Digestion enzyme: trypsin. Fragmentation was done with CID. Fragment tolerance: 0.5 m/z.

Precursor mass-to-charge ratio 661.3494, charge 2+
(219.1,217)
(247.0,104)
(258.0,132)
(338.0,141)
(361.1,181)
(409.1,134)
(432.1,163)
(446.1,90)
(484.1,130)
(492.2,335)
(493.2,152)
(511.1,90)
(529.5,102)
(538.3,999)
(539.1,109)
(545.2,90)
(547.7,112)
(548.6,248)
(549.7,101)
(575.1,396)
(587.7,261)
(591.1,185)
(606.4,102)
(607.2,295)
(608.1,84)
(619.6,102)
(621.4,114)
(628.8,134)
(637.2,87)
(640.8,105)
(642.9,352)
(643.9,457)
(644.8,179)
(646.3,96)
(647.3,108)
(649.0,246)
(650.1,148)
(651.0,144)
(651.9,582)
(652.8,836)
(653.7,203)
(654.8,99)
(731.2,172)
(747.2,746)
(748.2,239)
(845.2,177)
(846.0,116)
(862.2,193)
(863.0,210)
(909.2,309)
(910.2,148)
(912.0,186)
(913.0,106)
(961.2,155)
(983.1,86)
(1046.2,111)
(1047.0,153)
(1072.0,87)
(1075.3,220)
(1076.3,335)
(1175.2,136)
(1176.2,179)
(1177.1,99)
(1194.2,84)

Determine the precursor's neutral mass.
M = (m/z − 1.00728) × 2 = 1320.684 Da.

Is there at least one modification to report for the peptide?
No.

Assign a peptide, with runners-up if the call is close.
#1 FVNVDRPFAEK | 0.99

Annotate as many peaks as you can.
247.0 b2
258.0 y2-H2O
361.1 b3
432.1 a4
538.3 y9(2+)
575.1 b5
587.7 y10(2+)
591.1 y5
651.9 p-H2O(2+)
731.2 b6
747.2 y6
748.2 y6 M+1
845.2 y7-NH3
846.0 y7-NH3 M+1
862.2 y7
961.2 y8
1046.2 b9
1075.3 y9
1175.2 b10

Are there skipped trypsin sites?
Missed cleavages: none.